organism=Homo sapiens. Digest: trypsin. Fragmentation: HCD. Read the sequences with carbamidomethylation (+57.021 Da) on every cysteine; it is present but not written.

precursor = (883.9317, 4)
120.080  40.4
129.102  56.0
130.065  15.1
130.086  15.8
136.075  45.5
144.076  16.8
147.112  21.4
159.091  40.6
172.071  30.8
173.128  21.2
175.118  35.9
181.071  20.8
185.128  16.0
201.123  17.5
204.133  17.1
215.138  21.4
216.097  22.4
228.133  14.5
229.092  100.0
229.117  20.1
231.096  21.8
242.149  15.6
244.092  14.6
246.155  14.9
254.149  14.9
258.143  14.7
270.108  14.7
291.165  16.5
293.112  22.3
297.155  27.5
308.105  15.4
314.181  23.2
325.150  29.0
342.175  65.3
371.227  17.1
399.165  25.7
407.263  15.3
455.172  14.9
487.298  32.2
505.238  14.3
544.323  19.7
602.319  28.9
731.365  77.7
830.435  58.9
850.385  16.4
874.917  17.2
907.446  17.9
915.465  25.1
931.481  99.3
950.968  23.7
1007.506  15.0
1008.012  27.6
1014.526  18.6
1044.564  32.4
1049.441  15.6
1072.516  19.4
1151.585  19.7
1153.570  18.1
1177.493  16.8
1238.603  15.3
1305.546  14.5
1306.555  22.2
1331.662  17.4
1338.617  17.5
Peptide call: WTEYGLTFTEKWNTDNTLGTEITVEDQLAR at M+1
Certainty: 85%
Chemical formula: C157H235N39O54; Calculated monoisotopic mass: 3530.6842 Da; Measured neutral mass: 3531.698 Da (M+1 peak); Residues whose order the peaks leave open: W1-E21, Q27-L28
Fragment matches: 175.118 y1, 246.155 y2, 487.298 y4, 602.319 y5, 731.365 y6, 830.435 y7, 931.481 y8, 1044.564 y9, 399.165 b3-H2O, 120.080 imm(F), 136.075 imm(Y), 159.091 imm(W)